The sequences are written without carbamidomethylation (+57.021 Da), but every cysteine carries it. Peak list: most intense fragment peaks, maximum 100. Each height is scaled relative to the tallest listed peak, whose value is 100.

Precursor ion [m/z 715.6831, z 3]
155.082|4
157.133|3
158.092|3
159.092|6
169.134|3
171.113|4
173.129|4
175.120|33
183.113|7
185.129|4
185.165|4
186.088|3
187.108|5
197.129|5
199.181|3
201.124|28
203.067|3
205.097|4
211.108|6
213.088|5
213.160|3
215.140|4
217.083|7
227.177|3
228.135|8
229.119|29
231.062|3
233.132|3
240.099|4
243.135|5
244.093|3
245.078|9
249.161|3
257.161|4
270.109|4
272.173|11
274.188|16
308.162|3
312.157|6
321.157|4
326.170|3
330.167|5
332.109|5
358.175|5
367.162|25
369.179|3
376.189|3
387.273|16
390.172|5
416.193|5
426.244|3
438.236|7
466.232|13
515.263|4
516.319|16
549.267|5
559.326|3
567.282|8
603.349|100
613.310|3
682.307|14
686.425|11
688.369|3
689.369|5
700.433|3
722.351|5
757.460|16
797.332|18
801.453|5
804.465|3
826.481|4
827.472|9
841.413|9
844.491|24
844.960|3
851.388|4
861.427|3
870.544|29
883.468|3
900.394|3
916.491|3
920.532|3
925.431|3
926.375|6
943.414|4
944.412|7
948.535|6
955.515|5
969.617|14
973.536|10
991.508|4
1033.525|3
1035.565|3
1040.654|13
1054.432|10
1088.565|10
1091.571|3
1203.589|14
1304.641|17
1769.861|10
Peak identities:
- int. PG, 155.082
- y1-17, 158.092
- y1, 175.120
- int. LV-28, 185.165
- a2, 201.124
- int. DD-28, 203.067
- b2-18, 211.108
- int. PD, 213.088
- int. LV, 213.160
- int. EL-28, 215.140
- int. TD, 217.083
- b2, 229.119
- int. DD, 231.062
- int. EL, 243.135
- int. DE, 245.078
- y2-17, 257.161
- int. GPD, 270.109
- y2, 274.188
- int. PDV, 312.157
- int. ISE, 330.167
- int. TDD, 332.109
- b3-18, 358.175
- int. PGPD, 367.162
- int. GPDV, 369.179
- b3, 376.189
- y3, 387.273
- int. PGPDV, 466.232
- y4, 516.319
- int. PGPDVT, 567.282
- y5, 603.349
- y7-18, 826.481
- y7-17, 827.472
- b8, 841.413
- y7, 844.491
- y8, 973.536
- y9, 1088.565
- y10, 1203.589
- y11, 1304.641
- y16, 1769.861
Peptide call: EVFPGPDVTDDEQISELVR
Certainty: 99%
Molecular formula: C93H145N23O35
Error: +0.1 ppm
Intensity explained: 58%
Protein: Choline oxidase (codA, A0ABY3YZV9)
Location: 417-435
Neutral mass: 2144.027 Da
Residues the ladder does not order: E1-V2, P4-V8, Q13-I14

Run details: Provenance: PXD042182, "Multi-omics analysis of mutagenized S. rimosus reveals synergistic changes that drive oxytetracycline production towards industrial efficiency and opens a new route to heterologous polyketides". Sample: Streptomyces rimosus subsp. rimosus. Digestion: trypsin. Run on Q Exactive HF. Fragment m/z values are singly charged equivalents where a charge could be assigned, and as recorded otherwise.